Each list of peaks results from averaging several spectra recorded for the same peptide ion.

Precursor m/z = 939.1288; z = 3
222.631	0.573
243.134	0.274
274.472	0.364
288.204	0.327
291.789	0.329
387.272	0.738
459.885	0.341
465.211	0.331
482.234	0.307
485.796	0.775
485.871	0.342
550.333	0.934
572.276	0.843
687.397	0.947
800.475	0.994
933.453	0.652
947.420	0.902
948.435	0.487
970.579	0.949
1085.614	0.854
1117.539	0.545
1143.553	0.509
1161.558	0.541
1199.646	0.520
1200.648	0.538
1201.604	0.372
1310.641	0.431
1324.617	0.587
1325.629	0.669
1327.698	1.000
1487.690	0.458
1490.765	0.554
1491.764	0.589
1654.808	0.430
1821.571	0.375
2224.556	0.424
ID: C[+57.0215]RIDTATELTYYQN[+0.9840]DGILHYVIR - very strong, 99%
Share of listed intensity explained: 69%; Bond coverage: 12 of 22; From protein: Aconitate hydratase A (acnA, P25516)
Marked peaks: int EL at 243.134; y2 at 288.204; y3 at 387.272; b8-H2O++ at 465.211; y8++ at 485.796; y4 at 550.333; b10-H2O++ at 572.276; y5 at 687.397; y6 at 800.475; parent-NH3+++ at 933.453; b8 at 947.420; b8 isotope at 948.435; y8 at 970.579; y9 at 1085.614; b10-H2O at 1143.553; b10 at 1161.558; y10 at 1200.648; b11 at 1324.617; b11 isotope at 1325.629; b12 at 1487.690; y12 at 1491.764; y13 at 1654.808

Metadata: This one is from Escherichia coli. Method used for fragmentation: HCD.